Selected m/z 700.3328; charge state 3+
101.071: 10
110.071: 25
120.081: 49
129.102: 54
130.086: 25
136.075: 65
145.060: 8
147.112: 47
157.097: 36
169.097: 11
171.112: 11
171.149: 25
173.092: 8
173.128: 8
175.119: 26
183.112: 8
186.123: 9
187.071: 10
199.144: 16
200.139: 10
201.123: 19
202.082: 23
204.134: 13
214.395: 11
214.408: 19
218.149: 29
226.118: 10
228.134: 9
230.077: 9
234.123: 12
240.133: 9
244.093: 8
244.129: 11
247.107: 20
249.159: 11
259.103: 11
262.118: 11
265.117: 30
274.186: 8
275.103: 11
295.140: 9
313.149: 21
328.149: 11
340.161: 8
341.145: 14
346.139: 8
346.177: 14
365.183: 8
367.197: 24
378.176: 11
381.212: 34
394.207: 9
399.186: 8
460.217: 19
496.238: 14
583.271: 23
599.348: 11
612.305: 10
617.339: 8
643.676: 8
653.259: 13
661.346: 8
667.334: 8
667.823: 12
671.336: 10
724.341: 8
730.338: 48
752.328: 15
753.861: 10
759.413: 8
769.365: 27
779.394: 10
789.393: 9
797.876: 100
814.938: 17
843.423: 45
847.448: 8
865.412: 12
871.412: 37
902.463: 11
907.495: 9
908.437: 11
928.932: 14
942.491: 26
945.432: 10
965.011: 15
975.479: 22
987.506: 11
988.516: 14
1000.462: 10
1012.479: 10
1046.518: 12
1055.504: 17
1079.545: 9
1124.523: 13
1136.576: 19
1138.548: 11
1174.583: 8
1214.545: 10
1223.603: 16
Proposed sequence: VGSNFGGEQSGHVIFSDYAK, probability 99%
Formula: C93H135N25O31
Theoretical neutral mass: 2097.9756 Da
Intensity explained: 55%
Bond coverage: 17 of 19
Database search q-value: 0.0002
Ion assignments: y15++ = 797.876; Y immonium = 136.075; a2 = 129.102; F immonium = 120.081; y6 = 730.338; y1 = 147.112; y7 = 843.423; y16++ = 871.412; b2 = 157.097; y3 = 381.212; y2 = 218.149; y14++ = 769.365; y8 = 942.491; H immonium = 110.071; y1-NH3 = 130.086; SN internal = 202.082; y5 = 583.271; y10 = 1136.576; y2-NH3 = 201.123; y11 = 1223.603; y4 = 496.238; b4-NH3 = 341.145; NF-CO internal = 234.123; y12-NH3++ = 667.823; GSN internal = 259.103; b3 = 244.129; NF internal = 262.118; y19++ = 1000.462; y11++ = 612.305; b3-H2O = 226.118; Q immonium = 101.071; GE internal = 187.071; y2-H2O = 200.139; y9 = 1079.545; b4-H2O = 340.161; y12-H2O++ = 667.334; GS internal = 145.060; GGE internal = 244.093

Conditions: Sample conditions: organism: microbial mat metagenome (Epsilon- and Gammaproteobacteria); material: filamentous microbial biofilm; setting: shallow-water marine gas vent, about 3 m depth; extract: total protein, Laemmli buffer and urea, in-gel trypsin digest; method: label-free nanoLC-MS/MS, C18, Q Exactive HF, data-dependent acquisition. Proteins were cut into peptides with trypsin.